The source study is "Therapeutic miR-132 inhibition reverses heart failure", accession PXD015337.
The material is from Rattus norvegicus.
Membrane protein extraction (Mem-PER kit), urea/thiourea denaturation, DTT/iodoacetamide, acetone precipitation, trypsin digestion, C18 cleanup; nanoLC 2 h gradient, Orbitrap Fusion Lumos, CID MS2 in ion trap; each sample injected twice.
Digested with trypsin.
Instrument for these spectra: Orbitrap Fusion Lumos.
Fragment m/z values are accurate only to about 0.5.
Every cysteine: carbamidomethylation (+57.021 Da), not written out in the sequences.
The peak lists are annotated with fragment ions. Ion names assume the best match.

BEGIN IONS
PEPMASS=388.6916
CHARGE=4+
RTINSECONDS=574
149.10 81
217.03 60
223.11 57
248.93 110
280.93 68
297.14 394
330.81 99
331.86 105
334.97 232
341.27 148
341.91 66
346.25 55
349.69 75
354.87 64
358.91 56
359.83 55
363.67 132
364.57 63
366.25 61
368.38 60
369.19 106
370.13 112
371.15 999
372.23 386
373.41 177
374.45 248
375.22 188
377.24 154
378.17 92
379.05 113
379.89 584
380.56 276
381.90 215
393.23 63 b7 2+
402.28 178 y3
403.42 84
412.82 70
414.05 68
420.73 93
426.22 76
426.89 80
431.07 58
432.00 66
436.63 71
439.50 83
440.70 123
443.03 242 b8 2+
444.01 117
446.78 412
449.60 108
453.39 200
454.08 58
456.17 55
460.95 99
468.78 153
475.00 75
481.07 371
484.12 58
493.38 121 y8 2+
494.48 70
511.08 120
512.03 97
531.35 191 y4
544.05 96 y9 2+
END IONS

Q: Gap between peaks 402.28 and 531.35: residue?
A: Delta = 129.07; match: glutamate (E) (residue mass 129.04).

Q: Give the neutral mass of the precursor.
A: 1550.737 Da. Working: subtract the proton mass 1.00728 from the m/z, then multiply by 4.

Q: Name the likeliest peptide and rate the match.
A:
1) GHRDTSMVHELNR	0.99

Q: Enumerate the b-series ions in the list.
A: b7 and b8.

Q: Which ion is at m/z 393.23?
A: The peak at m/z 393.23 belongs to b7 2+, i.e. the first 7 residues (GHRDTSM), charge 2+.

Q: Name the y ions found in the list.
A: y3, y4, y8 and y9.

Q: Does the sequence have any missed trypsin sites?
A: 1 left uncut: after R3.